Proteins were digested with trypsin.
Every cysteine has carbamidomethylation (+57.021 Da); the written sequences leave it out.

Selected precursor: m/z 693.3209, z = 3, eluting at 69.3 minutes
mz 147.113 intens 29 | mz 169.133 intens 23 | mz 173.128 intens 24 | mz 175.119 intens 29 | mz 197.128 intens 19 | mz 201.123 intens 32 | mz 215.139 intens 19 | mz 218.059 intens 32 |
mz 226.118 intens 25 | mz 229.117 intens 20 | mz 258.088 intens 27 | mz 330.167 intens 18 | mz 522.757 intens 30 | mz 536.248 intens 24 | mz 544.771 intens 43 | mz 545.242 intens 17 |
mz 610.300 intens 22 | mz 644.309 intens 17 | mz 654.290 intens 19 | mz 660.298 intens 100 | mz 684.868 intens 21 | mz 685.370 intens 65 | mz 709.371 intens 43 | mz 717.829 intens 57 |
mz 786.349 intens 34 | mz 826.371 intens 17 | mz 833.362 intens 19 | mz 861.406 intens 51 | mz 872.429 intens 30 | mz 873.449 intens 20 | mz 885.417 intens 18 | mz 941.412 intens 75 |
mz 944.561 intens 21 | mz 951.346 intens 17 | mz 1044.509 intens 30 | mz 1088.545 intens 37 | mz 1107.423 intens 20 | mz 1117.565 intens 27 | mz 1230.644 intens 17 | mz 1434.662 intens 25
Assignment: VPCSTVPVTTEVSYAGCTK + a sodium ion in place of a proton (+21.982 Da) (site open)
Match confidence: about even, 40%
Precursor neutral mass: 2076.941 Da
Annotated peaks: 147.113: y1, 536.248: y5, 786.349: y7, 885.417: y8, 1434.662: y13, 717.829: y13^2+, 861.406: y16^2+, 941.412: y17^2+, 197.128: b2, 545.242: b5, 644.309: b6, 660.298: y12-H2O^2+, 169.133: a2, 173.128: internal TV-CO, 201.123: internal TV, 218.059: internal GC